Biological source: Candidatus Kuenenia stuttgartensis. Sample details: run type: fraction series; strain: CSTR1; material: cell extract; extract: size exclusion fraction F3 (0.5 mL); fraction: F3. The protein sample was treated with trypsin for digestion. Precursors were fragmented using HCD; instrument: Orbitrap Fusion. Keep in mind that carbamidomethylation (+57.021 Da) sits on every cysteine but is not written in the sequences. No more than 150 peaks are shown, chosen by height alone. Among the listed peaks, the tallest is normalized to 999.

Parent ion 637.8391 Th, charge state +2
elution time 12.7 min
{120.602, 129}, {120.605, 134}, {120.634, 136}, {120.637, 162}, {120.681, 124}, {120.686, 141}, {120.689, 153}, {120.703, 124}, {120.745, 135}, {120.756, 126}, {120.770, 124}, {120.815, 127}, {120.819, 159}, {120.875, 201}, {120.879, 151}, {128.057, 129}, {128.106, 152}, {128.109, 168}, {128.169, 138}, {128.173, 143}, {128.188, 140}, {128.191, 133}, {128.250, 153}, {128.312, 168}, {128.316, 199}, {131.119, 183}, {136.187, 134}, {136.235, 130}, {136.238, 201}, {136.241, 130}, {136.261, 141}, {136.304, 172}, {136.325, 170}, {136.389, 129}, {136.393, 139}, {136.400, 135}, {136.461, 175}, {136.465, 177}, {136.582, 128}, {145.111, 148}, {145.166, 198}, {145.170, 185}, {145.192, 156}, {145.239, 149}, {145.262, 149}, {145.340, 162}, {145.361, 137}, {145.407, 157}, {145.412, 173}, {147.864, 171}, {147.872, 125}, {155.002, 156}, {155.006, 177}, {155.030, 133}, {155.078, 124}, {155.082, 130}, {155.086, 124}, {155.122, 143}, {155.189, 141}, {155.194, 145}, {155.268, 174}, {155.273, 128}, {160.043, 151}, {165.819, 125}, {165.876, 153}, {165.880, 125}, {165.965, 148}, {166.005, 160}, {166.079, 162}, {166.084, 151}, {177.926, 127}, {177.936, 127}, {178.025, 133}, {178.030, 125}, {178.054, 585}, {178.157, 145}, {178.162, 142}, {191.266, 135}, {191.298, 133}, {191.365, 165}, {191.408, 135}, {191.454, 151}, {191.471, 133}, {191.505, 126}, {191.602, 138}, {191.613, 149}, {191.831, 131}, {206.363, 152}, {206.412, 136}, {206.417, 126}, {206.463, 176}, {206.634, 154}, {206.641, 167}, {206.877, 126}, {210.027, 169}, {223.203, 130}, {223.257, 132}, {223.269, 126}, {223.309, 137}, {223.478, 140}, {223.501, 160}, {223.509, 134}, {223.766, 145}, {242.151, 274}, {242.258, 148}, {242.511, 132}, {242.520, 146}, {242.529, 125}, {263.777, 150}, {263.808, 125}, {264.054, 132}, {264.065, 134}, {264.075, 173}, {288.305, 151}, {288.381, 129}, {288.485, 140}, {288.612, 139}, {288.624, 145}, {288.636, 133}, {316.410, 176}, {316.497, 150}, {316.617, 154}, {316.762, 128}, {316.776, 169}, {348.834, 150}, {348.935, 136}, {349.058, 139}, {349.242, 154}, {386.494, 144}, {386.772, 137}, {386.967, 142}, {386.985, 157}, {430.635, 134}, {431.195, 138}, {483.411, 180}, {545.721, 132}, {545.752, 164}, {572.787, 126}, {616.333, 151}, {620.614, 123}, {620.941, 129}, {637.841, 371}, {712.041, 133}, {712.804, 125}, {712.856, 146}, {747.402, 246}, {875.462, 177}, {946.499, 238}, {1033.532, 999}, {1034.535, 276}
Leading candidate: LQSAQTEVDRK
Match confidence: probable
PTMs: none | Monoisotopic mass: 1273.6626 Da | Share of listed intensity explained: 11% | Bonds covered: 4 of 10 | Source protein: Uncharacterized protein (KsCSTR_17910, Q1Q297) | Residues: 250-260 | Order not fixed by the main ion series: L1-Q2, T6-K11
Assigned peaks:
mz,ion
242.151,b2
572.787,y10-NH3++
637.841,precursor++
747.402,y6
875.462,y7
946.499,y8
1033.532,y9
1034.535,y9 M+1